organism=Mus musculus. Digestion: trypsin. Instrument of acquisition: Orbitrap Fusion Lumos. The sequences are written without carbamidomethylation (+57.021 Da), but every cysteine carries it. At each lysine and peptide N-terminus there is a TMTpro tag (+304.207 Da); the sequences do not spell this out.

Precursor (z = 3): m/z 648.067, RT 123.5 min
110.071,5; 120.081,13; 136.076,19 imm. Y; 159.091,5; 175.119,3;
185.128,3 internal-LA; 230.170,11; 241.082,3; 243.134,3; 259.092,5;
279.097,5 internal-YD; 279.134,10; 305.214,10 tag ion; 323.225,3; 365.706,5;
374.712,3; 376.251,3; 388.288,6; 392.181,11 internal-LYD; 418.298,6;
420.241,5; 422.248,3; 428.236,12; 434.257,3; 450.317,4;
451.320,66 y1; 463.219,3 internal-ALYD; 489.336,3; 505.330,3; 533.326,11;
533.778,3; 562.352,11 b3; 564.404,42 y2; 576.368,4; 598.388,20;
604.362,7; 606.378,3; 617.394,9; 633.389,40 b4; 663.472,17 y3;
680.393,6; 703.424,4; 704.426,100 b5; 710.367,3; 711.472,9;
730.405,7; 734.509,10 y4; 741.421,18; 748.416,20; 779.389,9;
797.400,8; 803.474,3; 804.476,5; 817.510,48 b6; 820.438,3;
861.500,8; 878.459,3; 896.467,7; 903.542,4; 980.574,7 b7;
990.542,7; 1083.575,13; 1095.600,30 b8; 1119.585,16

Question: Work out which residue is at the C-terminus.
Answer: It is lysine (K).

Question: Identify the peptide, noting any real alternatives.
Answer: GSLAALYDLAVLK (confidence 99%)
Looks chimeric with: LDNTLEEIIFK [z=3] - b2 at 533.326, y2 at 598.388, y3 at 711.472, b4 at 748.416, b5 at 861.500, b6 at 990.542, b7 at 1119.585